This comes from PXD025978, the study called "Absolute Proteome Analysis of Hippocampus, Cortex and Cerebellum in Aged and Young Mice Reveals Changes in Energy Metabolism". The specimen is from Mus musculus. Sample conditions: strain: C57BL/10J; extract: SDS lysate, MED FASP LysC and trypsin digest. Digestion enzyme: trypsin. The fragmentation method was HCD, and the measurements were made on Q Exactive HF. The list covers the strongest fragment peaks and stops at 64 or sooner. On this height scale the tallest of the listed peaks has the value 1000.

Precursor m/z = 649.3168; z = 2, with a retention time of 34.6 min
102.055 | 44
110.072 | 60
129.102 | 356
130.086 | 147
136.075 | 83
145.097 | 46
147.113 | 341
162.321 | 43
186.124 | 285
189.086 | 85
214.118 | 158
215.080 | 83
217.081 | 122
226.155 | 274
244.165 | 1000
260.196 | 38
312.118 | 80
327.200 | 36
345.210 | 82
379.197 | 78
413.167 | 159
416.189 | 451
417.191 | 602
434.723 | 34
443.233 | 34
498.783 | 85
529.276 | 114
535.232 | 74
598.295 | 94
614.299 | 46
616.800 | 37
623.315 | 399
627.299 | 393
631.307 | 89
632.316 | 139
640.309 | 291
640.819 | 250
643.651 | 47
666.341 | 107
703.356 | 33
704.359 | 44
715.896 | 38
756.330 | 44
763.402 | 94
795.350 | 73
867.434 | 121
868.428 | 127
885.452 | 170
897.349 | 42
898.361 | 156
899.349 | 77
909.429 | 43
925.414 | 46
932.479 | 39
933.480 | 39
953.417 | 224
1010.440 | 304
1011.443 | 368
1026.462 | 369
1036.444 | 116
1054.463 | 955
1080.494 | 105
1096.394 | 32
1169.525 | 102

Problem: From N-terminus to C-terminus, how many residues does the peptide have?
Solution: It has 12 residues.

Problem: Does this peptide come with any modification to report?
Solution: Yes. On the peptide: cyclisation to pyroglutamate on the N-terminus.

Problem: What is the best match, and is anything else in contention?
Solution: [Gln->pyro-Glu]-QEATPRSPCTPK
Assignment confidence: 99%

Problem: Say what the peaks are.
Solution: 102.06 E immonium, 129.10 y1-H2O, 130.09 y1-NH3, 147.11 y1, 226.16 y2-H2O, 244.17 y2, 312.12 b3, 327.20 y3-H2O, 345.21 y3, 413.17 b4, 417.19 b8-NH3^2, 434.72 y8-NH3^2, 443.23 y8^2, 529.28 y10^2, 614.30 y6-H2O, 640.31 precursor-H2O^2, 868.43 y8-NH3, 885.45 y8, 925.41 a9, 953.42 b9, 1026.46 a10, 1036.44 b10-H2O, 1054.46 b10

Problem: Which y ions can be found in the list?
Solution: y1, y2, y3, y8 and y10.

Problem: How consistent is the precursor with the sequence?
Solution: theoretical_mz=649.3139; error=+4.5 ppm.

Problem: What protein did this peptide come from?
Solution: Microtubule-associated protein 1A (Map1a, Q9QYR6), residues 1153 to 1164.

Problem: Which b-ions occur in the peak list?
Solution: b3, b4, b9 and b10.